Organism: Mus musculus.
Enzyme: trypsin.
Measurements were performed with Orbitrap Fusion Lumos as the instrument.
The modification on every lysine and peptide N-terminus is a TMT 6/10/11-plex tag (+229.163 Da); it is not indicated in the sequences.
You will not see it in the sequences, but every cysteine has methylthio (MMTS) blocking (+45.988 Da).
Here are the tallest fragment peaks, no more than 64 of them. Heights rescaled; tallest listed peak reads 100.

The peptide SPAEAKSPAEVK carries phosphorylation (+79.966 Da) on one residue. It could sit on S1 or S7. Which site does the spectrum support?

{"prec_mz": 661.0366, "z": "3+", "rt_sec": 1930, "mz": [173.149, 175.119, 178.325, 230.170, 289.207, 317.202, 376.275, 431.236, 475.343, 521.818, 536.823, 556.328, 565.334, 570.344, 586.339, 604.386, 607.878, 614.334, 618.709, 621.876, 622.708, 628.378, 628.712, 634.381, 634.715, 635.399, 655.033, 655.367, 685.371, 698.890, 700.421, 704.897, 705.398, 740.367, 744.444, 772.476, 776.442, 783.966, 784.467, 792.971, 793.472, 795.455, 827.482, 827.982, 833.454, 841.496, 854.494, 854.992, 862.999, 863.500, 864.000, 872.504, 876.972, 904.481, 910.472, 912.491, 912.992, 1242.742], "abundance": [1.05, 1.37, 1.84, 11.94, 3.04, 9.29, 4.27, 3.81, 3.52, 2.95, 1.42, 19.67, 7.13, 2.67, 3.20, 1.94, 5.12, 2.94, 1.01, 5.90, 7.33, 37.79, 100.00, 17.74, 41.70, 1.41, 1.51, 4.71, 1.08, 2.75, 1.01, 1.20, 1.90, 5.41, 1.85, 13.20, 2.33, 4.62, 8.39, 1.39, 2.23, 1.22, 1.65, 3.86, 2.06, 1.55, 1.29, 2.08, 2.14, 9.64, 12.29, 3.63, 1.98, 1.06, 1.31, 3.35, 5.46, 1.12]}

With the modification on S7 there is a fit to b(1) at 317.202, b(6)^2+ at 521.818 and b(4) at 614.334; with it on S1 there is not. The site is S7, that is, SPAEAKS[+79.9663]PAEVK.

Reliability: 99%
Annotated peaks: whole tag at 230.170, a(1) at 289.207, b(1) at 317.202, y(1) at 376.275, y(2) at 475.343, b(6)^2+ at 521.818, b(7)-H3PO4^2+ at 556.328, a(4) at 586.339, y(3) at 604.386, b(4) at 614.334, precursor-H3PO4^3+ at 628.378, y(8)-H3PO4^2+ at 635.399, precursor-H2O^3+ at 655.033, precursor-NH3^3+ at 655.367, b(5) at 685.371, b(10)-H3PO4^2+ at 704.897, b(10)-H3PO4^2+ iso1 at 705.398, y(5) at 772.476, y(11)-H3PO4^2+ at 783.966, y(11)-H3PO4^2+ iso1 at 784.467, y(6)-H3PO4 at 841.496